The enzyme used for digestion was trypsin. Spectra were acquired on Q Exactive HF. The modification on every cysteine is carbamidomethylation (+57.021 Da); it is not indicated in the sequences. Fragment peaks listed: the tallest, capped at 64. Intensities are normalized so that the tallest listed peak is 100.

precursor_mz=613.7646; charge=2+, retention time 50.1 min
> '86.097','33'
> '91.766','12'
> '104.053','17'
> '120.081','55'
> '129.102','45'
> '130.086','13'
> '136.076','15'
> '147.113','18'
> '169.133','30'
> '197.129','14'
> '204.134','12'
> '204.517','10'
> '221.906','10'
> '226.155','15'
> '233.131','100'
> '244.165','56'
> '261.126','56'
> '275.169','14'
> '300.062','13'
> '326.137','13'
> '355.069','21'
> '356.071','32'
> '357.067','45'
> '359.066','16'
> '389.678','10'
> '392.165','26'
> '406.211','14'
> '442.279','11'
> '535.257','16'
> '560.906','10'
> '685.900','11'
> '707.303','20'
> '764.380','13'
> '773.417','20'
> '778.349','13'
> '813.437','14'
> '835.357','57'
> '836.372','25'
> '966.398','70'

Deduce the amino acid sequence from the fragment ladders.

Precursor at m/z 613.7646 and 2+, hence neutral mass 1225.515 Da.

y series, C-terminal residue first, counted from water plus a proton (19.018):
y1 147.113: +128.095 = K
y2 204.134: +57.021 = G
y3 275.169: +71.035 = A
y4 406.211: +131.042 = M
y5 535.257: +129.046 = E
y7 707.303: +172.046 = perhaps D + G (order unknown)
y8 778.349: +71.046 = A
y9 835.357: +57.008 = G
y10 966.398: +131.041 = M
MH+ minus the last y ion: 260.12 = perhaps L/I + M(+15.99), or P + Y (order unknown)

b series, N-terminal end first, starting from the mass of a proton (1.007):
b2 261.126: +260.119 = perhaps L/I + M(+15.99), or P + Y (order unknown)
b3 392.165: +131.039 = M

From these steps alone: {260.119}MGA{172.046}EMAGK.

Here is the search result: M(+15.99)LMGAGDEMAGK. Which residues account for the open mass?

260.119 Da is M(+15.99)L, whose residues add up to 260.119.
172.046 Da is GD, whose residues add up to 172.048.
Total: 1225.514 Da calculated, 1225.515 Da from the precursor.

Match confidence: 0.99
What each peak is: immonium L/I 86.097 | immonium M 104.053 | y(1)-H2O 129.102 | y(1)-NH3 130.086 | y(1) 147.113 | b(2)-CH4SO 197.129 | y(2) 204.134 | a(2) 233.131 | b(2) 261.126 | y(3) 275.169 | y(8)++ 389.678 | b(3) 392.165 | y(4) 406.211 | y(5) 535.257 | y(7) 707.303 | y(8) 778.349 | y(9) 835.357 | y(10) 966.398